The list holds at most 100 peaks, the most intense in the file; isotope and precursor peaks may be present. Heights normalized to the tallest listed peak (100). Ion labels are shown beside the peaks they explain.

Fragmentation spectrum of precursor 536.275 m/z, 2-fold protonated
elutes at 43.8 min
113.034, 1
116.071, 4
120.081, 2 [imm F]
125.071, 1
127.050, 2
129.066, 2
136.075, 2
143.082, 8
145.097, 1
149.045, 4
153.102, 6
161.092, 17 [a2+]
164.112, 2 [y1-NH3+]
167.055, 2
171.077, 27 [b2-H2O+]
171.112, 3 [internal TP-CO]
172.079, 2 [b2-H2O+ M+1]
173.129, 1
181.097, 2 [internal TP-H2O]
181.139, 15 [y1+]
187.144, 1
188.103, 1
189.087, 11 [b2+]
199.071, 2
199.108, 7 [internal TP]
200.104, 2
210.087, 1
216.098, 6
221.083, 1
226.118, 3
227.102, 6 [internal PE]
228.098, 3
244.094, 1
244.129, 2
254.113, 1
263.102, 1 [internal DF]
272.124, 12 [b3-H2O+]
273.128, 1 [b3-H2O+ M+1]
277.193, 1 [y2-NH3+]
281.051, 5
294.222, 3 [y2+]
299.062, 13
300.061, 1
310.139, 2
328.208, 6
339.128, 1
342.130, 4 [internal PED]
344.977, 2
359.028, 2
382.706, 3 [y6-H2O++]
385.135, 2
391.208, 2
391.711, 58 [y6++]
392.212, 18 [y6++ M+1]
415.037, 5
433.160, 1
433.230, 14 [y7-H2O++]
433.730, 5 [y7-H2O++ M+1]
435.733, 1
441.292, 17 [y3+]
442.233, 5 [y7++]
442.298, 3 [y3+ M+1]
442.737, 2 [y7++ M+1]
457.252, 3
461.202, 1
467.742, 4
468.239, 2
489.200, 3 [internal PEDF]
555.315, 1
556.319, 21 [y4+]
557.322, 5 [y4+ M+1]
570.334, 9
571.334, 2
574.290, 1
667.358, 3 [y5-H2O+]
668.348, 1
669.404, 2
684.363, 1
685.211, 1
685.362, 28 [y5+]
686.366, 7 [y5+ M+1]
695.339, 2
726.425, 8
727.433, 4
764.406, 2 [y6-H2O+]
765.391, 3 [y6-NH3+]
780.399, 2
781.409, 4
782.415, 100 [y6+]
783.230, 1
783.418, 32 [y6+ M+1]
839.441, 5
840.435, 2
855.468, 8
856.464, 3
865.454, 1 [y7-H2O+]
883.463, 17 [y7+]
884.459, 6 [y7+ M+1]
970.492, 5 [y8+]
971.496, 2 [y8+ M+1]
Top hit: TSTPEDFIR(+6)
Confidence: 99%
Formula: C40[13C]6H72N12O17; Share of listed intensity explained: 74%; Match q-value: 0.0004; Protein match: Talin-1 (TLN1, Q9Y490); Species: Homo sapiens; Measured neutral mass: 1070.535 Da; Residues the ladder does not order: none

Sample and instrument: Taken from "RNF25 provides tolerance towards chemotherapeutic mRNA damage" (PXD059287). Organism(s): Homo sapiens. Experimental condition: strain: HAP1; material: cells; dose: 5 µM; time: 4 hours; extract: diGly (ubiquitin remnant) peptide enrichment. Enzyme: trypsin. The spectra come from Q Exactive Plus, and fragmentation was by HCD.